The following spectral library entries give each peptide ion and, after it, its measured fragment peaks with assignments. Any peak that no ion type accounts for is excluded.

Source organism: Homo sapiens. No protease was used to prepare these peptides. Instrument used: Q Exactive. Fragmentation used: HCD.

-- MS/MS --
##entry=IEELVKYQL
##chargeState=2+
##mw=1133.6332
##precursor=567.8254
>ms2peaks
    84.05 , 8 = E-H2O immonium
    84.08 , 9 = K-NH3 immonium
    86.10 , 100 = L/I immonium
    101.07 , 4 = Q immonium
    102.06 , 9 = E immonium
    132.10 , 16 = y1
    136.08 , 50 = Y immonium
    215.14 , 42 = a2
    228.17 , 5 = VK internal
    231.10 , 4 = EE-CO internal
    241.08 , 3 = EE-H2O internal
    242.15 , 3 = y2-H2O
    243.13 , 42 = b2
    259.09 , 3 = EE internal
    292.13 , 5 = YQ internal
    342.20 , 4 = ELV internal
    372.18 , 13 = b3
    420.22 , 3 = KYQ internal
    423.23 , 3 = y3
    471.25 , 3 = EELV internal
    534.29 , 4 = y4-NH3
    551.32 , 14 = y4
    633.36 , 7 = y5-NH3
    650.39 , 11 = y5
    763.47 , 6 = y6
    874.51 , 4 = y7-H2O
    892.51 , 16 = y7
    1003.55 , 3 = b8
    1021.56 , 5 = y8
Reliability: 99%

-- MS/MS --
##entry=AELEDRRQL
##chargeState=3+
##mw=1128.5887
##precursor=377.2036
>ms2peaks
    84.05 , 13 = E-H2O immonium
    86.10 , 100 = L/I immonium
    102.06 , 24 = E immonium
    132.10 , 17 = y1
    173.09 , 30 = a2
    201.09 , 14 = b2
    286.69 , 17 = y4(2+)
    344.20 , 11 = y5(2+)
    401.18 , 7 = EDR internal
    408.72 , 29 = y6(2+)
    465.26 , 75 = y7(2+)
    499.76 , 28 = b8(2+)
    520.78 , 14 = y8-H2O(2+)
    529.78 , 38 = y8(2+)
Reliability: 99%

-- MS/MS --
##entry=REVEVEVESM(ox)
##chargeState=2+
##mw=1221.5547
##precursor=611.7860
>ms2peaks
    102.06 , 14 = E immonium
    166.05 , 86 = y1
    189.09 , 18 = y2-CH4SO
    229.12 , 6 = EV internal
    235.07 , 14 = y2-H2O
    253.09 , 100 = y2
    286.15 , 3 = b2
    364.12 , 28 = y3-H2O
    382.13 , 8 = y3
    385.22 , 4 = b3
    421.22 , 4 = b7(2+)
    481.19 , 6 = y4
    514.26 , 13 = b4
    714.38 , 5 = a6
    742.37 , 59 = b6
    813.45 , 12 = a7
    841.44 , 52 = b7
    942.49 , 17 = a8
    970.49 , 94 = b8
    1029.52 , 7 = a9
    1039.50 , 7 = b9-H2O
    1057.52 , 25 = b9
Reliability: 99%

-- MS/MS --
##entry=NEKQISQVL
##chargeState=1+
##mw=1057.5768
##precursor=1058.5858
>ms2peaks
    84.08 , 17 = K-NH3 immonium
    86.10 , 6 = L/I immonium
    216.10 , 7 = a2
    242.15 , 8 = QI internal
    244.09 , 10 = b2
    315.17 , 6 = SQV internal
    370.24 , 13 = KQI internal
    372.19 , 27 = b3
    482.24 , 22 = b4-H2O
    483.22 , 15 = b4-NH3
    500.25 , 78 = b4
    585.34 , 22 = a5
    595.32 , 12 = b5-H2O
    596.30 , 30 = b5-NH3
    613.33 , 99 = b5
    682.36 , 10 = b6-H2O
    683.34 , 9 = b6-NH3
    700.36 , 29 = b6
    810.41 , 10 = b7-H2O
    811.39 , 19 = b7-NH3
    815.50 , 26 = y7
    828.42 , 44 = b7
    899.50 , 17 = a8
    909.48 , 16 = b8-H2O
    910.47 , 25 = b8-NH3
    927.49 , 100 = b8
    1040.57 , 16 = precursor-H2O
    1041.56 , 28 = precursor-NH3
Reliability: 99%

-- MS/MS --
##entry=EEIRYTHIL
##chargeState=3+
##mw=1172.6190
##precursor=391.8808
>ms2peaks
    84.05 , 18 = E-H2O immonium
    86.10 , 100 = L/I immonium
    102.06 , 5 = a1
    110.07 , 13 = H immonium
    112.09 , 4 = R-NH3 immonium
    132.10 , 6 = y1
    136.08 , 9 = Y immonium
    231.10 , 2 = a2
    239.11 , 4 = TH internal
    241.08 , 6 = b2-H2O
    245.19 , 5 = y2
    352.20 , 2 = THI internal
    382.25 , 2 = y3
    401.73 , 18 = y6(2+)
    402.18 , 3 = YTH internal
    458.27 , 7 = y7(2+)
    483.29 , 2 = y4
    510.27 , 5 = b4-H2O
    522.79 , 2 = y8(2+)
    558.28 , 23 = RYTH internal
    646.35 , 2 = y5
    774.37 , 2 = b6-H2O
    911.44 , 2 = b7-H2O
Reliability: 99%